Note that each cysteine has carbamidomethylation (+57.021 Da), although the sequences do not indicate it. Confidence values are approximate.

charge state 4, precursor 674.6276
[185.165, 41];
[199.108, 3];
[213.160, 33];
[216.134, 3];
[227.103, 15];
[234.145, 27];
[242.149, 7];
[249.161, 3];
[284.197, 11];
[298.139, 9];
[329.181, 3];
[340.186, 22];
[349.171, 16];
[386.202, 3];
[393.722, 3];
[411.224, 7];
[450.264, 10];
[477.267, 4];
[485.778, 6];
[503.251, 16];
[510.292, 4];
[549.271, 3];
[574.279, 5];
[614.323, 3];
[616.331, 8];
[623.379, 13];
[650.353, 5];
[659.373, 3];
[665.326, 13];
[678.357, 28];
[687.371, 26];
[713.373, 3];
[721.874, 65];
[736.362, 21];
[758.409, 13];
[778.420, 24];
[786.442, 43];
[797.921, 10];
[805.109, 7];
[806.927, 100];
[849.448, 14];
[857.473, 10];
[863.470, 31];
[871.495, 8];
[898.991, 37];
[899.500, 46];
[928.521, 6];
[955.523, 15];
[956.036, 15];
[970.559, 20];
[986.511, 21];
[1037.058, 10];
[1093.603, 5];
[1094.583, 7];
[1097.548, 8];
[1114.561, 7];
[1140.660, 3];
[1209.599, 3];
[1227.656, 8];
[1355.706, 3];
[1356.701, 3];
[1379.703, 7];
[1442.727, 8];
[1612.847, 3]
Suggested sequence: IVAPELYIAIGISGAIQHLAGMKDSK
How sure: almost certain
Modifications: none; Theoretical neutral mass: 2694.4779 Da; Mass error: +1.3 ppm; Matched intensity: 88%; Source protein: Probable electron transfer flavoprotein subunit alpha, mitochondrial (F27D4.1, Q93615); Residues: 270-295; Observed mass: 2694.481 Da
Fragment ions: 234.15 y2, 349.17 y3, 477.27 y4, 665.33 y6, 736.36 y7, 849.45 y8, 986.51 y9, 1114.56 y10, 1227.66 y11, 614.32 y11++, 1355.71 y13, 678.36 y13++, 1442.73 y14, 721.87 y14++, 778.42 y15++, 1612.85 y16, 806.93 y16++, 863.47 y17++, 898.99 y18++, 955.52 y19++, 1037.06 y20++, 1093.60 y21++, 213.16 b2, 284.20 b3, 510.29 b5, 623.38 b6, 786.44 b7, 970.56 b9, 1140.66 b11, 216.13 y2-H2O, 1097.55 y10-NH3, 549.27 y10-NH3++, 713.37 y14-NH3++, 797.92 y16-H2O++, 185.17 a2, 199.11 internal PE-CO, 227.10 internal PE, 242.15 internal IQ, 298.14 internal APE, 329.18 internal ISGA, 340.19 internal PEL, 411.22 internal APEL, 503.25 internal PELY, 616.33 internal PELYI, 687.37 internal PELYIA, 899.50 y18++ isotope, 1356.70 y13 isotope

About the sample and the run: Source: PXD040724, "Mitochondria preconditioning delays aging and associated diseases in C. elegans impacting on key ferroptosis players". Sampled organism(s): Caenorhabditis elegans. Experimental condition: material: whole worms; extract: tryptic digest of worm lysate. enzyme=trypsin. Analysis was carried out on Q Exactive.